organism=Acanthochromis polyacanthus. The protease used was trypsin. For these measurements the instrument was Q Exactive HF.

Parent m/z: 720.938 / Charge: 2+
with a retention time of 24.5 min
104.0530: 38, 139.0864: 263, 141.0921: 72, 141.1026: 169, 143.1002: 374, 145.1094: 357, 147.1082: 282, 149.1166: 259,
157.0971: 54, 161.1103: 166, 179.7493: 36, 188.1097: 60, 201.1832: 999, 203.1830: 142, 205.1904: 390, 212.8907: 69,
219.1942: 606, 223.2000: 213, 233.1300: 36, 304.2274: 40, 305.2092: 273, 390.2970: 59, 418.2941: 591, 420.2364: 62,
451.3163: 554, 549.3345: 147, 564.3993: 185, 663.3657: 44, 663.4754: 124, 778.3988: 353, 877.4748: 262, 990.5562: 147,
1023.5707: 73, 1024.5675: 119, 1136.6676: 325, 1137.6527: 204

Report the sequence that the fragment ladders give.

The precursor sits at m/z 720.938 with charge 2+, so the neutral mass is 1439.861 Da.

The y-ion series, read from the C-terminus, with a start of 19.018 (water plus a proton):
y1 451.3163: +432.2985 = K(+304.21)
y2 564.3993: +113.0830 = L/I
y? 1023.5707: +459.1714 = an open gap
End of the y ladder to MH+: 417.30 = L/I with the terminal +304.21

b series, read from the N-terminus, starting from a proton (1.007):
b1 418.2941: +417.2868 = L/I with the terminal +304.21
b2 549.3345: +131.0404 = M
b4 778.3988: +229.0643 = a gap consistent with D + N
b5 877.4748: +99.0760 = V
b6 990.5562: +113.0814 = L/I
MH+ - H2O - last b ion: 432.30 = K(+304.21)

Putting the steps together: [iTRAQ8plex]-LM<229.0643>VLK[iTRAQ8plex]. This is not a full sequence. Leu and Ile weigh the same, so both are written L.

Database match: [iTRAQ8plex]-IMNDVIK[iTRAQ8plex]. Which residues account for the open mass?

Gap 229.0643 -> ND (229.070)
Total: 1439.863 Da calculated, 1439.861 Da from the precursor.

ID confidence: 99%
Marked peaks: 104.0530 (imm. M), 305.2092 (tag ion), 390.2970 (a1+), 418.2941 (b1+), 451.3163 (y1+), 549.3345 (b2+), 564.3993 (y2+), 778.3988 (b4+), 877.4748 (b5+), 990.5562 (b6+), 1023.5707 (y6+)